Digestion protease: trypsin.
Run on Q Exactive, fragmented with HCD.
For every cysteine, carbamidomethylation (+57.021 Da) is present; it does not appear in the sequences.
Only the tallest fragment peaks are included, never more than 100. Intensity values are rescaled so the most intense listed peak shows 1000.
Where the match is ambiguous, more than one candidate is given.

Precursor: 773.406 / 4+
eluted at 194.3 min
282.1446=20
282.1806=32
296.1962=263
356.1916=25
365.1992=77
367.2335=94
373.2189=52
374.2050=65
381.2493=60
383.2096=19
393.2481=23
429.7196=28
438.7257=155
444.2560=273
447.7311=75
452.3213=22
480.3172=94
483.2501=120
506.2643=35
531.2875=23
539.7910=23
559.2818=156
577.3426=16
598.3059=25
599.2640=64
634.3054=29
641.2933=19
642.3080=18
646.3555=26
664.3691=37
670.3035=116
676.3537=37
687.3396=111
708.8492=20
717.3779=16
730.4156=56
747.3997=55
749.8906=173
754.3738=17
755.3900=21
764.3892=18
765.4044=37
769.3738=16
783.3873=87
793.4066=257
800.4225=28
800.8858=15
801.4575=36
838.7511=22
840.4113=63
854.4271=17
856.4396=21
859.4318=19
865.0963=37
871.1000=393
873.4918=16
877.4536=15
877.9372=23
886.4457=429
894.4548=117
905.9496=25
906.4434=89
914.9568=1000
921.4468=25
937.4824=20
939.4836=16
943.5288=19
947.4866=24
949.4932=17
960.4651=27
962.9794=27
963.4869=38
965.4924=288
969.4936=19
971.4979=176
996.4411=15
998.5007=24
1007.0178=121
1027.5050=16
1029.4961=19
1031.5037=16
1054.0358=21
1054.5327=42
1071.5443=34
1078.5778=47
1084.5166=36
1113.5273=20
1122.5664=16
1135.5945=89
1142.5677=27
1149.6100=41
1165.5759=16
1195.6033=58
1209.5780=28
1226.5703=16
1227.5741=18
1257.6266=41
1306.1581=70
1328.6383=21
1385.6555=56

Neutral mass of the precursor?
It comes to 3089.595 Da, via (m/z − 1.00728) × 4.

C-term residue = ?
Arginine (R)

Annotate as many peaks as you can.
y3 +PTR (373.2189), y4 +A (444.2560), y5 +D (559.2818), y6 +Q (687.3396), y7 +L (800.4225), y9(2+) +PN (506.2643), y11 +PS (1195.6033), y11(2+) (598.3059), y12(2+) +R (676.3537), y13(2+) +F (749.8906), y14(2+) +S (793.4066), y15(2+) +W (886.4457), y16(2+) +G (914.9568), y17(2+) +L (971.4979), y18(2+) +A (1007.0178), y19(2+) +E (1071.5443), y21(2+) +ST (1165.5759), y23(2+) +PS (1257.6266), y23(3+) (838.7511), y24(2+) +P (1306.1581), y24(3+) (871.1000), y27(3+) +PVV (969.4936), b3 +AIP (282.1806), b4 +V (381.2493), b5 +V (480.3172), b11 (1078.5778), b12 +A (1149.6100), y3-NH3 (356.1916), y15-NH3(2+) (877.9372), y16-H2O(2+) (905.9496), y16-NH3(2+) (906.4434), y17-NH3(2+) (962.9794), y18-NH3(2+) (998.5007), a5 (452.3213), int PPS (282.1446), int PVV (296.1962), int PVVP (393.2481), int PPSSTE (599.2640), y17-NH3(2+) isotope (963.4869)

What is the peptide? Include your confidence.
AIPVVPPSSTEALGWSFRPSPNLQDAPTR (confident, 99%)

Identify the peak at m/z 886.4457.
m/z 886.4457: y15(2+), the last 15 residues (WSFRPSPNLQDAPTR), charge 2+.